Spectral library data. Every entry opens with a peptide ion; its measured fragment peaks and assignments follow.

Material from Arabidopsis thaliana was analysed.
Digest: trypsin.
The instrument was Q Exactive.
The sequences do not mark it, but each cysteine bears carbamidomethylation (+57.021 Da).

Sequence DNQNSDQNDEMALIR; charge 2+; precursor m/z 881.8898
mz 341.098 abund 7
mz 358.130 abund 9
mz 401.293 abund 19 <y3>
mz 427.152 abund 5
mz 438.135 abund 4
mz 445.167 abund 3 <internal QNSD>
mz 455.162 abund 4 <b4-NH3>
mz 472.321 abund 16 <y4>
mz 525.161 abund 2
mz 542.192 abund 2 <b5-NH3>
mz 559.212 abund 3 <b5>
mz 603.368 abund 15 <y5>
mz 622.179 abund 3
mz 637.297 abund 3 <y11-H2O++>
mz 639.196 abund 3
mz 657.211 abund 3 <b6-NH3>
mz 661.339 abund 2
mz 674.247 abund 3 <b6>
mz 708.392 abund 2
mz 714.391 abund 3 <y6-H2O>
mz 718.384 abund 3
mz 732.411 abund 24 <y6>
mz 741.816 abund 2
mz 749.852 abund 3
mz 758.346 abund 15 <y13-H2O++>
mz 768.251 abund 2
mz 786.275 abund 2
mz 802.301 abund 2 <b7>
mz 815.920 abund 3
mz 847.446 abund 26 <y7>
mz 856.359 abund 4
mz 858.078 abund 2
mz 864.451 abund 6
mz 866.443 abund 5
mz 873.423 abund 3
mz 935.487 abund 5
mz 944.454 abund 8 <y8-NH3>
mz 961.482 abund 50 <y8>
mz 981.469 abund 5
mz 1072.521 abund 24 <y9-NH3>
mz 1089.539 abund 44 <y9>
mz 1094.544 abund 5
mz 1150.590 abund 5
mz 1187.543 abund 7 <y10-NH3>
mz 1204.568 abund 55 <y10>
mz 1208.592 abund 11
mz 1251.642 abund 10
mz 1273.597 abund 14 <y11-H2O>
mz 1291.604 abund 93 <y11>
mz 1321.689 abund 5
mz 1371.582 abund 9
mz 1380.681 abund 6
mz 1388.623 abund 34 <y12-NH3>
mz 1405.646 abund 100 <y12>
Confidence in the match: confident